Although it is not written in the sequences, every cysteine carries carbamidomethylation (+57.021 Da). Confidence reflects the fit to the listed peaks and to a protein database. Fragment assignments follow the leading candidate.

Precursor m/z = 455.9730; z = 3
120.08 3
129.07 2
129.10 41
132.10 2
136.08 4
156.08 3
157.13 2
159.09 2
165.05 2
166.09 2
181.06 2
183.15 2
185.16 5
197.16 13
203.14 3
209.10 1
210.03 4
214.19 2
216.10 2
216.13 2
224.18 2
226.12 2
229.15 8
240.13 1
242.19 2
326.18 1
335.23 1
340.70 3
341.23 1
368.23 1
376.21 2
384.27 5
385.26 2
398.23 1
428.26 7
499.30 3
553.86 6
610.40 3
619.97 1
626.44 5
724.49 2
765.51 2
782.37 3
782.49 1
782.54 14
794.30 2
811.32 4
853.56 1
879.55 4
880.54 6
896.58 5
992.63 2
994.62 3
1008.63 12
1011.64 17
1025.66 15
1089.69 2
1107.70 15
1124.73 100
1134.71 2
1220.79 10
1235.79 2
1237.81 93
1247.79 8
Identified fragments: {"1124.73": "y9", "1237.81": "y10", "1025.66": "y8", "1107.70": "y9-NH3", "782.54": "y6", "1008.63": "y8-NH3", "1220.79": "y10-NH3", "229.15": "y2", "880.54": "y7-NH3", "553.86": "y9-H2O^2", "626.44": "y5", "879.55": "y7-H2O", "610.40": "y10-H2O^2", "499.30": "VKDR internal", "765.51": "y6-NH3", "242.19": "b2", "214.19": "a2", "132.10": "y1", "224.18": "b2-H2O", "385.26": "y3", "368.23": "y3-NH3", "853.56": "b7"}
Best candidate: KIVKDRLKRPL [99%]
Chemical formula: C62H116N20O14 | Monoisotopic mass: 1364.8980 Da | Bonds covered: 9 of 10 | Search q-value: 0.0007 | Source protein: Probable aconitate hydratase, mitochondrial (aco-2, P34455) | Protein positions: 50-60 | Organism: Caenorhabditis elegans | Precursor neutral mass: 1364.897 Da | Peptide ends: one end was not made by the enzyme | Stretches of unproven order: K4-D5

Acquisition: Biological source: Caenorhabditis elegans. The sample: strain: syp-4::ha(ie29); gfp::cosa-1(meIs8); genotype: HA-tagged SYP-4, GFP-tagged COSA-1; material: meiotic nuclei from germline; time: young adult (48 hours after L1); medium: peptone-enriched nematode growth medium with E. coli OP50; treatment: bait: anti-HA antibody (SYP-4::HA); extract: anti-HA immunoprecipitation, in-gel digestion. The proteins had been digested by chymotrypsin.